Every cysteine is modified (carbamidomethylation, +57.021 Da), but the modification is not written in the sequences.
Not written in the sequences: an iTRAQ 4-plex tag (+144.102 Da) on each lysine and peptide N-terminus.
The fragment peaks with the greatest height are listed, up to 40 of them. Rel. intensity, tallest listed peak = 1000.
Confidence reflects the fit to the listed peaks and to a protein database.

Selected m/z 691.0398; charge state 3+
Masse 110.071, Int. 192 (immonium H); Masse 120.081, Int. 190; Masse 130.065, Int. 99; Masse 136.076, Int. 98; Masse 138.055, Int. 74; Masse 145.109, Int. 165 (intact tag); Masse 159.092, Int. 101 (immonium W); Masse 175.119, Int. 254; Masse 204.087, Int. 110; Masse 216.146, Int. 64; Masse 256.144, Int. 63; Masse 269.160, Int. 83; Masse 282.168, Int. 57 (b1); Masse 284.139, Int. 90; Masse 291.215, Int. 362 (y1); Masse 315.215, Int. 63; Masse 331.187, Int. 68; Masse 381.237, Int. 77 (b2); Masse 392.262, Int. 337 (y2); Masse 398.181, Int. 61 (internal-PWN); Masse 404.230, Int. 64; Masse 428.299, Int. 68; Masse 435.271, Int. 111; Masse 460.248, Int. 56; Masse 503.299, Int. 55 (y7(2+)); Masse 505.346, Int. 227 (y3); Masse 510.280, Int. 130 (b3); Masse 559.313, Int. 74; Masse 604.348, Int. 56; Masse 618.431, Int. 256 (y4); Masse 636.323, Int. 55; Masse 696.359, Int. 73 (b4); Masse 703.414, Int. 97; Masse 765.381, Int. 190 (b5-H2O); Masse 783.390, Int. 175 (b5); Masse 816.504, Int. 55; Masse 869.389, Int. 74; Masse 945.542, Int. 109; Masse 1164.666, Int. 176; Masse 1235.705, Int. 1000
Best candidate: HVEWSPWNCILLTK
ID confidence: 99%
PTMs: only the fixed ones
Molecular formula: C91[13C]6H147N23[15N]2O23S
Theoretical neutral mass: 2070.0964 Da
Intensity explained: 43%
Backbone bonds with an ion: 10 of 13
Taxon: Mus musculus
Residues the ladder does not order: P6-W7, N8-I10

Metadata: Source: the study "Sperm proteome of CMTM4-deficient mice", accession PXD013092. Sample origin: Mus musculus. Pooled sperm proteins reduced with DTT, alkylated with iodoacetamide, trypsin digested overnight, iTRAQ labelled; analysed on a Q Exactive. Conditions of this sample: material: sperm; itraq mix: Cmtm4 knockout and wild type. The proteins had been digested by trypsin. These spectra were measured on Q Exactive.